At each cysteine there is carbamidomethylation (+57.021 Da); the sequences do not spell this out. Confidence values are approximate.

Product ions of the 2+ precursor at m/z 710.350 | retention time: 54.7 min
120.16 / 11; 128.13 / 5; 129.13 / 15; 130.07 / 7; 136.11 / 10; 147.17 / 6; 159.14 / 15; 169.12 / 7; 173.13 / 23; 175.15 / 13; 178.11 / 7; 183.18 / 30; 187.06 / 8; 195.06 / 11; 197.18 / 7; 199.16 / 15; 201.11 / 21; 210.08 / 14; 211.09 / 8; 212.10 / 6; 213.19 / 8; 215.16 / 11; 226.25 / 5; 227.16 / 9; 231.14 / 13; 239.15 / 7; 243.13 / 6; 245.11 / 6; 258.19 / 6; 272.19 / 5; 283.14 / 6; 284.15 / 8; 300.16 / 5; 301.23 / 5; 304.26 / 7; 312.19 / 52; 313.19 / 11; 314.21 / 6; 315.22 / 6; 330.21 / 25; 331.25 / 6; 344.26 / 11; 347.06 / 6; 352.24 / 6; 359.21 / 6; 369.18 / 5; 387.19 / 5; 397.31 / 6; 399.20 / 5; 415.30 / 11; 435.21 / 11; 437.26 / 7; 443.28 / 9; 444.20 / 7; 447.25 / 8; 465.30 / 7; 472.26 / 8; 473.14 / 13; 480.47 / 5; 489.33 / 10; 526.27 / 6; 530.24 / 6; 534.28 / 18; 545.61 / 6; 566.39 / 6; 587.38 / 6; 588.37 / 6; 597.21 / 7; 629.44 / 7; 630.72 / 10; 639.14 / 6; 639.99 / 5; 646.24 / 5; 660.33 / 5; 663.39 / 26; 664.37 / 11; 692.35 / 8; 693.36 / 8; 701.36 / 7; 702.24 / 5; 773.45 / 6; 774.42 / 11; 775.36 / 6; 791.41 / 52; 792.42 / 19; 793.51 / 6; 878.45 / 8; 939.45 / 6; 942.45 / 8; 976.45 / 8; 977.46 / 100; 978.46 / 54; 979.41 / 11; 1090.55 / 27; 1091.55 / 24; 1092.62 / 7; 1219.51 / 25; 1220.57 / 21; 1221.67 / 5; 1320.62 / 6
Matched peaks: 175.15 is y1; 304.26 is y2; 359.21 is y5++; 977.46 is y7; 489.33 is y7++; 1090.55 is y8; 1219.51 is y9; 201.11 is b2; 330.21 is b3; 443.28 is b4; 399.20 is y3-H2O; 183.18 is b2-H2O; 312.19 is b3-H2O; 173.13 is a2; 415.30 is a4; 701.36 is precursor-H2O++; 136.11 is immonium Y; 978.46 is y7 iso1; 1220.57 is y9 iso1
Proposed peptide: EAEIM(ox)LHYIER (0.99)
Mods: oxidation on M5; Formula: C62H98N16O20S; Theoretical neutral mass: 1418.6864 Da; Backbone bonds with an ion: 6 of 10; Organism: Homo sapiens; Residues the ladder does not order: E1-A2, M5-L6, H7-I9

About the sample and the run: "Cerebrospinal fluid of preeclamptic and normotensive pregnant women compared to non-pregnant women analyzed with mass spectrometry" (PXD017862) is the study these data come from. Organism of origin: Homo sapiens. Sample details: material: cerebrospinal fluid; clinical group: preeclampsia. The protease here was trypsin. Instrument | Orbitrap Fusion Lumos. Fragments were measured at unit resolution, so match them within 0.5 m/z.